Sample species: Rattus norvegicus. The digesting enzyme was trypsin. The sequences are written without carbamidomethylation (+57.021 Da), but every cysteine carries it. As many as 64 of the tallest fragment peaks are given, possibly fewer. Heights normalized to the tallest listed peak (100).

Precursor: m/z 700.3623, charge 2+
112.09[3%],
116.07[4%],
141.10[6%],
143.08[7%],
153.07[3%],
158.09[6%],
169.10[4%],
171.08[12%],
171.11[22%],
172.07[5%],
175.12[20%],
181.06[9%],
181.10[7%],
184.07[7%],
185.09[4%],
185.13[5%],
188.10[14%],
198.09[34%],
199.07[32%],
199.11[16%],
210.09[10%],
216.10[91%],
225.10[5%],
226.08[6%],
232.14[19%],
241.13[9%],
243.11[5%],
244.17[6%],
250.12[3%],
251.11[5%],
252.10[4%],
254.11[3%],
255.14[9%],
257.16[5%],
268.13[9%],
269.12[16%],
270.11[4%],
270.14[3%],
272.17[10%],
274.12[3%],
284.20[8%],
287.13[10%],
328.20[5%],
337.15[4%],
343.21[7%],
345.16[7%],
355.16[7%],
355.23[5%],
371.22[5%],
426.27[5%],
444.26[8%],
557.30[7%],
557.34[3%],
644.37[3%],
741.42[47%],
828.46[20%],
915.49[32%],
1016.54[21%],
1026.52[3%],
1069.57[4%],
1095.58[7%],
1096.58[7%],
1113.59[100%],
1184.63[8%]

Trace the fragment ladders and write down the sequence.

The neutral mass calculated from the precursor m/z 700.3623 and charge 2+ is 1398.710 Da.

With water plus a proton (19.018) as the starting point, the y ladder from the C-terminus reads:
y1 175.12: +156.10 = R
y2 272.17: +97.05 = P
y3 343.21: +71.04 = A
y4 444.26: +101.05 = T
y5 557.34: +113.08 = L/I
y6 644.37: +87.03 = S
y7 741.42: +97.05 = P
y8 828.46: +87.04 = S
y9 915.49: +87.03 = S
y10 1016.54: +101.05 = T
y11 1113.59: +97.05 = P
y12 1184.63: +71.04 = A
What remains between the final y ion and the whole peptide (MH+)? 215.09 = maybe N + T, or Q + S; order not shown

b ladder, starting at 1.007 for a proton, read from the N-terminus:
b2 216.10: +215.09 = maybe N + T, or Q + S; order not shown
b3 287.13: +71.03 = A

That gives {215.09}APTSSPSLTAPR; these steps do not settle the rest. Any L could be I.

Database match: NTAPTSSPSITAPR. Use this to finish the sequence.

NT weighs 215.091, for the gap of 215.09.
The peptide's calculated mass is 1398.710 Da.

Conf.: 0.99
Annotated peaks: y1 (175.12); y2 (272.17); y3 (343.21); y4 (444.26); y5 (557.34); y6 (644.37); y7 (741.42); y7^2+ (371.22); y8 (828.46); y9 (915.49); y10 (1016.54); y11 (1113.59); y11^2+ (557.30); y12 (1184.63); b2 (216.10); b3 (287.13); y1-NH3 (158.09); y2-NH3 (255.14); y11-H2O (1095.58); b2-H2O (198.09); b2-NH3 (199.07); b3-H2O (269.12); b3-NH3 (270.11); a2 (188.10); AP-CO internal (141.10); AP internal (169.10); PT-CO internal (171.11); PT-H2O internal (181.10); SP internal (185.09); PT internal (199.11); TAP internal (270.14); immonium R-NH3 (112.09); y11-H2O isotope (1096.58)